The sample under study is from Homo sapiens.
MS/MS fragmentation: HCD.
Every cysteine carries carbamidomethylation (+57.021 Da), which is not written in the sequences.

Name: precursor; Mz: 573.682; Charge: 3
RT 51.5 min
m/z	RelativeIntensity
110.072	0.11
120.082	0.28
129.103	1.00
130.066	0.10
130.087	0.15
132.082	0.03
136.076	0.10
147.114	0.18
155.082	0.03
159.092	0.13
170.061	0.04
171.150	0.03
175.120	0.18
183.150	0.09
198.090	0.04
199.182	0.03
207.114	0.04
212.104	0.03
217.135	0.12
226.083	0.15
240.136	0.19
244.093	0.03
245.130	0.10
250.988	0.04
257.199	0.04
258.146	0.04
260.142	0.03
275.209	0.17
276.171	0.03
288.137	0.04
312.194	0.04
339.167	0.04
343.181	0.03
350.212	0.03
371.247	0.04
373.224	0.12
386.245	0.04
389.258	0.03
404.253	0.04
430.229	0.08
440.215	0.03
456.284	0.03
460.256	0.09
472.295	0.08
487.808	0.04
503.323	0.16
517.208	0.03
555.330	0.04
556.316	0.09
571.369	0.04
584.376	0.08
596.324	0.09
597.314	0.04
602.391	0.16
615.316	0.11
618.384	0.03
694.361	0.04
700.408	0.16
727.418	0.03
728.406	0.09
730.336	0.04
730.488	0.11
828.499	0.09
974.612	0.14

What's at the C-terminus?
Lysine (K)

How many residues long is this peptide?
The peptide has 14 residues.

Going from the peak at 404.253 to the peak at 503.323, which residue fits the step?
That is a gap of 99.070, so it matches valine (V) (residue mass 99.068).

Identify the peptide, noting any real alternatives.
QDIKFLPFKVVEKK
ID confidence: 0.99

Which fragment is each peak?
y1-H2O+ = 129.103 | imm. F = 120.082 | y1+ = 147.114 | y2+ = 275.209 | y5+ = 602.391 | y4+ = 503.323 | internal PFKVVE = 700.408 | y1-NH3+ = 130.087 | b2-H2O+ = 226.083 | y8+ = 974.612 | internal PFK = 373.224 | b5-NH3+ = 615.316 | y6+ = 730.488 | b6-NH3+ = 728.406 | y5-H2O+ = 584.376 | internal PFKV = 472.295 | y2-H2O+ = 257.199 | y3+ = 404.253 | y8++ = 487.808 | y3-H2O+ = 386.245 | b3-H2O+ = 339.167 | b2+ = 244.093 | internal IKF = 389.258 | b6-H2O+ = 727.418 | internal KVVE = 456.284

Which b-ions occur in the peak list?
b2.

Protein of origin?
Endoplasmic reticulum chaperone BiP (HSPA5, P11021), residues 110 to 123.